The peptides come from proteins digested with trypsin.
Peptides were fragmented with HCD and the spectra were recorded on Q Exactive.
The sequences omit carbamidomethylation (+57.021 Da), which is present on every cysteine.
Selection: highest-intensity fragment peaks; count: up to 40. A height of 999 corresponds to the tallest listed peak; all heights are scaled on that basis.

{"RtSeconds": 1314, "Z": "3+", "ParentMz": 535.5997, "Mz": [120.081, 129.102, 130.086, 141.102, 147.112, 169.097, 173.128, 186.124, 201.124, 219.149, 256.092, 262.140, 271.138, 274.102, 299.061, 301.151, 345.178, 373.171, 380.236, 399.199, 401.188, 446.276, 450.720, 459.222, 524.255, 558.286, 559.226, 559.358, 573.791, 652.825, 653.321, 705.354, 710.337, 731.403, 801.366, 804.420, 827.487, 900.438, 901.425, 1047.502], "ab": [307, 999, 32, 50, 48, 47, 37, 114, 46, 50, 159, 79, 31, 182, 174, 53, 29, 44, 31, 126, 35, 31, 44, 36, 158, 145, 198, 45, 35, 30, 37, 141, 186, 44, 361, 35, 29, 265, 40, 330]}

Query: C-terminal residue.
Lysine, symbol K.

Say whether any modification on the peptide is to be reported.
Yes. On the peptide: a diglycine remnant of ubiquitin on K9.

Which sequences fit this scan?
1. GKDSAVFVK[+114.0429]CHDK (prob. 99%)

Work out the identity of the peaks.
F immonium = 120.08, y1-H2O = 129.10, y1-NH3 = 130.09, y1 = 147.11, b2-NH3 = 169.10, b2 = 186.12, int(DSA-H2O) = 256.09, y2 = 262.14, b6-NH3(2+) = 271.14, int(DSA) = 274.10, b3 = 301.15, int(DSAV) = 373.17, y3 = 399.20, y5(2+) = 401.19, y6(2+) = 450.72, b5 = 459.22, y7(2+) = 524.26, b6 = 558.29, y4 = 559.23, y8(2+) = 573.79, y10(2+) = 652.83, y10(2+) 13C = 653.32, b7 = 705.35, y11(2+) = 710.34, y5 = 801.37, b8 = 804.42, y6 = 900.44, y7 = 1047.50

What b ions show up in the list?
b2, b3, b5, b6, b7 and b8.

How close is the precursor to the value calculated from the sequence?
With a calculated m/z of 535.5998, the error comes to -0.3 ppm.

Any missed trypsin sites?
Missed cleavages: 1; C-terminal to K2.

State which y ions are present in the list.
y1, y2, y3, y4, y5, y6, y7, y8, y10 and y11.